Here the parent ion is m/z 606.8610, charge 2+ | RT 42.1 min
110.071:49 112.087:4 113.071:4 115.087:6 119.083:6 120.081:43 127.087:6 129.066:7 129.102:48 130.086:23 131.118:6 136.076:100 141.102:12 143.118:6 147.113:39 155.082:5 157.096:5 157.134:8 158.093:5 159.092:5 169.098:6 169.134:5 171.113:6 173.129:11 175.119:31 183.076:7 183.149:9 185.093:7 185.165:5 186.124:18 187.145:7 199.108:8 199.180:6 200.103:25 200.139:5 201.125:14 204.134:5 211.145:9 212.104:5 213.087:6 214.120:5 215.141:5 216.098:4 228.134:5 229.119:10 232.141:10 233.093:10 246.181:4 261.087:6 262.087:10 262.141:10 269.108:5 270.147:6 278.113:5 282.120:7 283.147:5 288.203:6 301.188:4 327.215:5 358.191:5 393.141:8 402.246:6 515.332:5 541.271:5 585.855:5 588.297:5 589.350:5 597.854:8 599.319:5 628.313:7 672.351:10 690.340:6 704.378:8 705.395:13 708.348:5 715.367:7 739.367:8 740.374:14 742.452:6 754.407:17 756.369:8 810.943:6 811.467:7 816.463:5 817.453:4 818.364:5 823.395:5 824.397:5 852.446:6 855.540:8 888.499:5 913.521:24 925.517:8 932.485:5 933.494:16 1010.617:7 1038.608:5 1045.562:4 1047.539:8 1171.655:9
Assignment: SNRLNILGGLR [0.90]
Molecular formula: C51H93N19O15
Mass error: -2.0 ppm
Bonds covered: 6 of 10
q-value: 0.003
Organism: Mus musculus
Measured neutral mass: 1211.707 Da
Peak annotations: 175.119 y1+ +R | 288.203 y2+ +L | 402.246 y4+ +GG | 515.332 y5+ +L | 742.452 y7+ +NI | 855.540 y8+ +L | 811.467 b7+ | 925.517 b9+ +GG | 1038.608 b10+ +L | 158.093 y1-NH3+ | 327.215 y3-H2O+ | 597.854 precursor-H2O++ | 112.087 Imm-R-NH3

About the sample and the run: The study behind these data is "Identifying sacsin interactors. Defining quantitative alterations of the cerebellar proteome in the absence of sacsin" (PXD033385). Species in the dataset: Homo sapiens and Mus musculus. The study asks what sacsin, the protein lost in the neurodegenerative ataxia ARSACS, does in neurons. Endogenous sacsin was immunoprecipitated from SH-SY5Y cells differentiated into neurons, with SACS knockout cells as the negative control, to find its interactors. Label-free proteomics compared cerebella of 5-month-old Sacs knockout and wild-type mice (3 each, each injected twice). Conditions of this sample: strain: C57BL/6; material: cerebellum; genotype: wild type; extract: whole tissue lysate (8 M urea); method: Orbitrap Exploris 480. For digestion, trypsin was used. Fragmentation by HCD.